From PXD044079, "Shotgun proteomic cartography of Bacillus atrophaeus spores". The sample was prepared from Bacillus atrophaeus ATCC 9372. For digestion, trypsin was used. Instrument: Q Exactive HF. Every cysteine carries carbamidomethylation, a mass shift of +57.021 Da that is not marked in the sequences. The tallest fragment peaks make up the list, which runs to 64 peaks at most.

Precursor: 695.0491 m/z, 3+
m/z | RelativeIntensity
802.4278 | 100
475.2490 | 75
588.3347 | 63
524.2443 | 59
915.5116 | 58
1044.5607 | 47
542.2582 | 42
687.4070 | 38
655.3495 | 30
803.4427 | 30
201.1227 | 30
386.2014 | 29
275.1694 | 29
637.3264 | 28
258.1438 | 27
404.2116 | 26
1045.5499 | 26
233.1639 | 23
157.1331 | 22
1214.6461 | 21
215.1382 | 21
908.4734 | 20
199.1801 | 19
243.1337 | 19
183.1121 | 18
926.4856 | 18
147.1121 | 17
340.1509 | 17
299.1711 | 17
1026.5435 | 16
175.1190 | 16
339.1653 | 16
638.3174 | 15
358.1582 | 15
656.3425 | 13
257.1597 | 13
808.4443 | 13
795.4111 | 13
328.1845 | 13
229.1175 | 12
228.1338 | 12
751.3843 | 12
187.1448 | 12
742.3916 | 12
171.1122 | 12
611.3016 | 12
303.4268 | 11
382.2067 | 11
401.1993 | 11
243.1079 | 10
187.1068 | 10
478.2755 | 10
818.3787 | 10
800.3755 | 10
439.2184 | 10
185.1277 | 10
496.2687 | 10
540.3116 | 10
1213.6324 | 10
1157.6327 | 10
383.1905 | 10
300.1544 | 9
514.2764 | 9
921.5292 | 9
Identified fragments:
mz,ion
147.1121,y1 +K
275.1694,y2 +Q
404.2116,y3 +E
475.2490,y4 +A
588.3347,y5 +L
687.4070,y6 +V
802.4278,y7 +D
915.5116,y8 +L
1044.5607,y9 +E
1157.6327,y10 +I
1214.6461,y11 +G
229.1175,b2 +EV
542.2582,b5 +QNA
655.3495,b6 +I
926.4856,b9 +LTG
257.1597,y2-H2O
258.1438,y2-NH3
386.2014,y3-H2O
1026.5435,y9-H2O
514.2764,y9-NH3(2+)
339.1653,b3-H2O
340.1509,b3-NH3
524.2443,b5-H2O
637.3264,b6-H2O
638.3174,b6-NH3
751.3843,b7-NH3
908.4734,b9-H2O
201.1227,a2
157.1331,AI-CO internal
171.1122,GI internal
185.1277,AI internal
187.1448,LT-CO internal
215.1382,LT internal
228.1338,VQ internal
243.1079,QN internal
243.1337,IE internal
299.1711,NAI internal
300.1544,GIE internal
328.1845,LDV internal
358.1582,ELD internal
401.1993,TGIE internal
Top hit: EVQNAILTGIELDVLAEQK (very strong, 99%)
Elemental formula: C91H155N23O32
Error: +2.2 ppm
Intensity explained: 77%
Organism: Bacillus atrophaeus
Neutral mass: 2082.125 Da
Residues whose order the peaks leave open: E1-V2, Q3-A5, L7-T8